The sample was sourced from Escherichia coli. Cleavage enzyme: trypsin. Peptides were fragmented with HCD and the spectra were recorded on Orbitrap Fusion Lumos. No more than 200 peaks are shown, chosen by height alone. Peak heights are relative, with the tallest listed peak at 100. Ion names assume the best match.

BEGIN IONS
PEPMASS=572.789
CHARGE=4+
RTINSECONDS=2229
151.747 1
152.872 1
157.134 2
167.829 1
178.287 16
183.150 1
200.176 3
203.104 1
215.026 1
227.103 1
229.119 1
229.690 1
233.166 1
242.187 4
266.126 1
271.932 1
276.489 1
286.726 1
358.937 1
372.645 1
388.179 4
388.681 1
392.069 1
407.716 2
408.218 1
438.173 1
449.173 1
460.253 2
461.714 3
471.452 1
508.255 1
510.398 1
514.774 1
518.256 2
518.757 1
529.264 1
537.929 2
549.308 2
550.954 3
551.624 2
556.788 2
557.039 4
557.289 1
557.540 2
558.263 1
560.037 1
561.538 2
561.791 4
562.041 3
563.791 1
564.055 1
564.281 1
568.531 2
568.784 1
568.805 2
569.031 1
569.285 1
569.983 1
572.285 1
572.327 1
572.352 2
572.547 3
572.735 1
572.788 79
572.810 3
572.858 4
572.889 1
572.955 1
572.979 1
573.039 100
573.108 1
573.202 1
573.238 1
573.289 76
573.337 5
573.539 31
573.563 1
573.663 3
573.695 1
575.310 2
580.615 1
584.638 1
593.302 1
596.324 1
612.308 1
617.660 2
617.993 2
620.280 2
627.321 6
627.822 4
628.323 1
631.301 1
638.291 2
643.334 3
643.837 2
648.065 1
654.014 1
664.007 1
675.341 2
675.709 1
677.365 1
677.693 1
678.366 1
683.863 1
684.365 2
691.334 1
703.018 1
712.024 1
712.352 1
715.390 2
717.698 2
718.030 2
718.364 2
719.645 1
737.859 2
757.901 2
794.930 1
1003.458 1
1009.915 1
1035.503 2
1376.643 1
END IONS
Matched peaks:
* 549.308 = y5
* 677.365 = y6 +Q
* 407.716 = y7++ +H
* 627.321 = y11++
* 683.863 = y12++ +L
* 550.954 = y14+++ +HF
* 584.638 = y15+++ +T
* 617.660 = y16+++ +V
* 717.698 = y19+++ +QGD
* 266.126 = b2 +HQ
* 438.173 = b4 +GD
* 638.291 = b6 +VT
* 388.179 = b7++ +H
* 461.714 = b8++ +F
* 1035.503 = b9 +L
* 518.256 = b9++
* 631.301 = b11++ +PE
* 737.859 = b13++ +NV
* 537.929 = b14+++ +H
* 580.615 = b15+++ +Q
* 620.280 = b6-H2O
* 558.263 = b10-NH3++
* 556.788 = parent-CH4SO++++
* 568.531 = parent-NH3++++
* 572.788 = parent++++
* 388.681 = b7++ iso1
* 408.218 = y7++ iso1
* 518.757 = b9++ iso1
* 557.039 = parent-CH4SO++++ iso1
* 557.289 = parent-CH4SO++++ iso2
* 557.540 = parent-CH4SO++++ iso3
* 568.784 = parent-NH3++++ iso1
* 569.031 = parent-NH3++++ iso2
* 569.285 = parent-NH3++++ iso3
* 617.993 = y16+++ iso1
* 627.822 = y11++ iso1
* 628.323 = y11++ iso2
* 684.365 = y12++ iso1
* 718.030 = y19+++ iso1
* 718.364 = y19+++ iso2
Sequences that fit:
#1 HQGDVTHFLPENVHQALM(ox)AK	0.99
PTMs: oxidation on M18; Calculated monoisotopic mass: 2287.1168 Da; Matched intensity: 32%; Backbone bonds with an ion: 12 of 19; Source protein: Phosphopantetheine adenylyltransferase (coaD, P0A6I7); Residues: 138-157; Species: Escherichia coli; Neutral mass: 2287.127 Da; Residues whose order the peaks leave open: G3-D4, P10-E11, N12-V13, A16-K20